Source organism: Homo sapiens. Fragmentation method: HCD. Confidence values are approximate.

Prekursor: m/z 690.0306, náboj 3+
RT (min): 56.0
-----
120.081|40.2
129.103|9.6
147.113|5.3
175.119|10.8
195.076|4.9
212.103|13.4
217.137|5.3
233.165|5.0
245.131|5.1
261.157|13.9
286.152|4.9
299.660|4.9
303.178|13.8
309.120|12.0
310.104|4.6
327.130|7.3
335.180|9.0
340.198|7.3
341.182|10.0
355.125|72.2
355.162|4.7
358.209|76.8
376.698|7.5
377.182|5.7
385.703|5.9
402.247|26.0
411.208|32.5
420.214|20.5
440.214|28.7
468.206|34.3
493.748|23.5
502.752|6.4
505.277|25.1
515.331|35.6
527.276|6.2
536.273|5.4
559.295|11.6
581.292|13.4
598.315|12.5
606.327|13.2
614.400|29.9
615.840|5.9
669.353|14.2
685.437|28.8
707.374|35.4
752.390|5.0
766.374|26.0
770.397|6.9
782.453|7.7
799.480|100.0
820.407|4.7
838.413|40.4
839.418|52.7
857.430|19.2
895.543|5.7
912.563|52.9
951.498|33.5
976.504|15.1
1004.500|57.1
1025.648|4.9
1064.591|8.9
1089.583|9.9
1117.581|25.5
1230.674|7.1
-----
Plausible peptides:
1. ARPAMAATSFILMTTFPNK	99%
Modified residues: none; Chemical formula: C93H150N24O25S2; Calculated mass: 2067.0645 Da; Precursor mass error: +2.6 ppm; Share of listed intensity explained: 55%; Protein: NSFL1 cofactor p47 (NSFL1C, Q9UNZ2); Position in protein: 328-346; Protein's organism: Homo sapiens; Residues whose order the peaks leave open: A1-M5
What each peak is: y1 = 147.113; y2 = 261.157; y3 = 358.209; y4 = 505.277; y5 = 606.327; y6 = 707.374; y7 = 838.413; y8 = 951.498; y9 = 1064.591; b5 = 527.276; b6 = 598.315; b6²⁺ = 299.660; b7 = 669.353; b7²⁺ = 335.180; b8 = 770.397; b8²⁺ = 385.703; b9 = 857.430; b10 = 1004.500; b10²⁺ = 502.752; b11 = 1117.581; b11²⁺ = 559.295; b12 = 1230.674; b12²⁺ = 615.840; y1-H2O = 129.103; y3-H2O = 340.198; y3-NH3 = 341.182; y7-H2O = 820.407; b6-NH3 = 581.292; b8-H2O = 752.390; b8-H2O²⁺ = 376.698; b9-H2O = 839.418; b9-H2O²⁺ = 420.214; b10-H2O²⁺ = 493.748; a10 = 976.504; a11 = 1089.583; internal PN = 212.103; internal LM-CO = 217.137; internal LM = 245.131; imm F = 120.081